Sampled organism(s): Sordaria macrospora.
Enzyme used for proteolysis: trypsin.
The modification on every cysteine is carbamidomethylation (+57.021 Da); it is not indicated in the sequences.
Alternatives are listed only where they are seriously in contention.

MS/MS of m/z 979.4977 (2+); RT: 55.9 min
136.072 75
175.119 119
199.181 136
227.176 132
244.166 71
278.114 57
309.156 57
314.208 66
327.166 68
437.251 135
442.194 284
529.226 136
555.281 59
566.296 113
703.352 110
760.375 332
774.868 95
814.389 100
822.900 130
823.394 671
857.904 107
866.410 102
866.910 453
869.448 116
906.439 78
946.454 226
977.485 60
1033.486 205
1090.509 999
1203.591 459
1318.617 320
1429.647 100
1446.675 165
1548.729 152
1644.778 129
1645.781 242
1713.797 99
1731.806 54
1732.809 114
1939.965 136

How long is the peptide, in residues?
It has 17 residues.

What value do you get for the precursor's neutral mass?
The value is 1956.981 Da, the product of (m/z − 1.00728) and 2.

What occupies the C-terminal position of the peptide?
The residue is arginine (R).

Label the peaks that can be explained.
175.119 is y1 | 437.251 is y3 | 566.296 is y4 | 703.352 is y5 | 760.375 is y6 | 946.454 is y7 | 1033.486 is y8 | 1090.509 is y9 | 1203.591 is y10 | 1318.617 is y11 | 1446.675 is y12 | 1644.778 is y14 | 822.900 is y14^2 | 1731.806 is y15 | 866.410 is y15^2 | 227.176 is b2 | 314.208 is b3 | 1429.647 is y12-17 | 1713.797 is y15-18 | 199.181 is a2 | 309.156 is internal PTQ-18 | 327.166 is internal PTQ | 442.194 is internal PTQD | 555.281 is internal PTQDI | 1645.781 is y14 isotope

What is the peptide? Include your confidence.
LLSPTQDIGSWGHEYVR [0.90]

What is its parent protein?
26S proteasome regulatory subunit RPN1 (SMACR_04798, A0A8S9A7L0), residues 149 to 165.